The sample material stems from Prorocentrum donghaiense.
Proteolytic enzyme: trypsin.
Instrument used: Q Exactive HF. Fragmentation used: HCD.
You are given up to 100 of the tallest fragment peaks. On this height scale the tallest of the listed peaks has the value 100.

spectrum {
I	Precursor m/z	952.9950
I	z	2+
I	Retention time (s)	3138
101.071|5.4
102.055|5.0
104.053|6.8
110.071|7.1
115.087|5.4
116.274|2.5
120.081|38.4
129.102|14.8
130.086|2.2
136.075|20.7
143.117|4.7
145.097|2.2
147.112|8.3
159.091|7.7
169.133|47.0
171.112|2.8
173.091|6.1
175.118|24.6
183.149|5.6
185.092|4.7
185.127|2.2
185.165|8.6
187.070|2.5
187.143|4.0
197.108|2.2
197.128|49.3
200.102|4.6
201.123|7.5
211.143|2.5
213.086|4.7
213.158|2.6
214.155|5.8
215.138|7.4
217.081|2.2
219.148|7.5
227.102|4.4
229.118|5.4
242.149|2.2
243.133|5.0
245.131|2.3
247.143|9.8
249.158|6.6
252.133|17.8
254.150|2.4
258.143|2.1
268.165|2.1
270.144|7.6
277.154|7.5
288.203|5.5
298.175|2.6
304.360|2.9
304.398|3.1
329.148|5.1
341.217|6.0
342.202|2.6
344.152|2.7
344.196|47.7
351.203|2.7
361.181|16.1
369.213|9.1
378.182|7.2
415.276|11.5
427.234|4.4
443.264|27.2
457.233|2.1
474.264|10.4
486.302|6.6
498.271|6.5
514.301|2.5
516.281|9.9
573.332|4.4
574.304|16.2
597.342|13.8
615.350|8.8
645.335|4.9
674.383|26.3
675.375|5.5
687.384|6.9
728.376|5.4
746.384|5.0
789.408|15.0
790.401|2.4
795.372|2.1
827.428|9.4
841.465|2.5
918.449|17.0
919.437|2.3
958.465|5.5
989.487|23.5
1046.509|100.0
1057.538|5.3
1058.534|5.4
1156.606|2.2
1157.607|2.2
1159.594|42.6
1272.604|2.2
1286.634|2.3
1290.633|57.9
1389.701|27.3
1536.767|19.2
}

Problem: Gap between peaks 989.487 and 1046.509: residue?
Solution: The step is 57.022; glycine (G) has residue mass 57.021 and matches it.

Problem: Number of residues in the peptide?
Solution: 18 amino acid residues.

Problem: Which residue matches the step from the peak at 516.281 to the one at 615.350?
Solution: The gap is 99.069, which matches valine (V), residue mass 99.068.

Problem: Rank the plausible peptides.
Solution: ATPVFVMLGAEDTVIGER
Reliability: 99%
Also possible: none

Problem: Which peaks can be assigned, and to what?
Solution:
102.055	imm E
104.053	imm M
120.081	imm F
143.117	internal LG-CO
145.097	a2
169.133	internal PV-CO
171.112	internal LG
173.091	b2
175.118	y1
185.165	internal VI-CO
187.070	internal GE
197.128	internal PV
201.123	internal TV
213.158	internal VI
217.081	internal DT
219.148	internal VF-CO
242.149	a3
245.131	internal ML
247.143	internal VF
252.133	b3-H2O
270.144	b3
298.175	internal TPV
341.217	a4
344.152	y3-NH3
344.196	internal PVF
351.203	b4-H2O
361.181	y3
369.213	b4
378.182	internal FVM
443.264	internal PVFV
474.264	y4
498.271	b5-H2O
516.281	b5
573.332	y5
574.304	internal PVFVM
597.342	b6-H2O
615.350	b6
674.383	y6
687.384	internal PVFVML
728.376	b7-H2O
746.384	b7
789.408	y7
841.465	b8-H2O
918.449	y8
989.487	y9
1046.509	y10
1159.594	y11
1290.633	y12
1389.701	y13
1536.767	y14

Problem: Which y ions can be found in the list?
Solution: y1, y3, y4, y5, y6, y7, y8, y9, y10, y11, y12, y13 and y14.

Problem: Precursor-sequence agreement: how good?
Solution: By calculation the m/z is 952.9930, which means an error of +2.1 ppm.

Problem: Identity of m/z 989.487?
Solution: At m/z 989.487 the ion is y9, which denotes the last 9 residues (AEDTVIGER), charge 1+.